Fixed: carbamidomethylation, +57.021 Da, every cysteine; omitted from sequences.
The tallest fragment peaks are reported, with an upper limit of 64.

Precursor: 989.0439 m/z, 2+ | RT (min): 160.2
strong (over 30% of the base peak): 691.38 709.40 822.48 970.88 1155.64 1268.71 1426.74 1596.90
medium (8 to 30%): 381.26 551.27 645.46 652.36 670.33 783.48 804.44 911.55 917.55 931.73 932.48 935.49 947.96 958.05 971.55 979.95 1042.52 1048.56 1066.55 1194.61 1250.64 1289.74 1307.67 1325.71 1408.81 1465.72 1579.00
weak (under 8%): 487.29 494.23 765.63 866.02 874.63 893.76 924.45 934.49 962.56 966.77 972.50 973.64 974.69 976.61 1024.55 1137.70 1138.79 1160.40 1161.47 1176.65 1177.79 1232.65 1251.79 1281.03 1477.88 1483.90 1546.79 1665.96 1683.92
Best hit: DLLASGILQMILGTGISM(ox)K (0.99)
Calculated monoisotopic mass: 1976.0686 Da; Error: +2.3 ppm; Explained intensity: 83%; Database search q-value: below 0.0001
Interpreted peaks: 381.26 = y3 | 494.23 = y4 | 551.27 = y5 | 709.40 = y7 | 822.48 = y8 | 935.49 = y9 | 1066.55 = y10 | 1194.61 = y11 | 1307.67 = y12 | 1477.88 = y14 | 931.73 = y18 2+ | 670.33 = b7 | 783.48 = b8 | 911.55 = b9 | 1042.52 = b10 | 1155.64 = b11 | 1268.71 = b12 | 1325.71 = b13 | 1426.74 = b14 | 1483.90 = b15 | 1596.90 = b16 | 1683.92 = b17 | 691.38 = y7-H2O | 804.44 = y8-H2O | 917.55 = y9-H2O | 1048.56 = y10-H2O | 1176.65 = y11-H2O | 1289.74 = y12-H2O | 645.46 = y12-H2O 2+ | 1546.79 = y15-H2O | 866.02 = y17-H2O 2+ | 1024.55 = b10-H2O | 1137.70 = b11-H2O | 1250.64 = b12-H2O | 1408.81 = b14-H2O | 1465.72 = b15-H2O | 1579.00 = b16-H2O | 1665.96 = b17-H2O | 652.36 = y6 or b7-H2O | 979.95 = precursor-H2O 2+ | 1138.79 = b11-H2O M+1 | 1177.79 = y11-H2O M+1

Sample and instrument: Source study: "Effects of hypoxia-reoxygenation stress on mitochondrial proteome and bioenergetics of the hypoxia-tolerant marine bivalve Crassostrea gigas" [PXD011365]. The sample derives from Magallana gigas. The sample: material: gill mitochondria; extract: phosphoprotein-enriched mitochondrial proteins. The protease used was trypsin. Peptides were fragmented with CID. MS2 resolution: low (0.5 m/z tolerance).